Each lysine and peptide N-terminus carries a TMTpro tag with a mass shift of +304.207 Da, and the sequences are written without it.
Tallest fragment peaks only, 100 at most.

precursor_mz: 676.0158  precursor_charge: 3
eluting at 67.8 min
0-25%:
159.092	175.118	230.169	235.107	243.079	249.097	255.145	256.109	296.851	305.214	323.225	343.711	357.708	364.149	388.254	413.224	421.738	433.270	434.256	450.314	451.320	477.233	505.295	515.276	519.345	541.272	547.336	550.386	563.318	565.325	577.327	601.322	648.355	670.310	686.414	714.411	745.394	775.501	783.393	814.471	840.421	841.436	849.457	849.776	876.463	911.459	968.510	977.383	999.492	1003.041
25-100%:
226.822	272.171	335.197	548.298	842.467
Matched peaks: {"Imm-W": 159.09, "y1": 175.12, "y2-NH3": 255.15, "y2": 272.17, "tag ion": 305.21, "y5": 541.27, "b3": 601.32, "y6": 670.31, "a4": 686.41, "b4": 714.41, "y7": 783.39, "a5": 814.47, "y8": 840.42, "b5": 842.47, "y9": 911.46}
Match: AD[-18.0106]QIQWSAGIEPGDPR
Confidence: 0.85
Competing matches: anything else (0.15)
Elemental formula: C83[13C]7H137N23[15N]2O28
Calculated monoisotopic mass: 2025.0240 Da
Error: +0.8 ppm
Share of listed intensity explained: 41%
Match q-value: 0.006
Observed mass: 2025.026 Da
Stretches of unproven order: A1-Q3, W6-S7, P12-D14

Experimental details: enzyme=trypsin. The mass spectrometer was Orbitrap Fusion Lumos.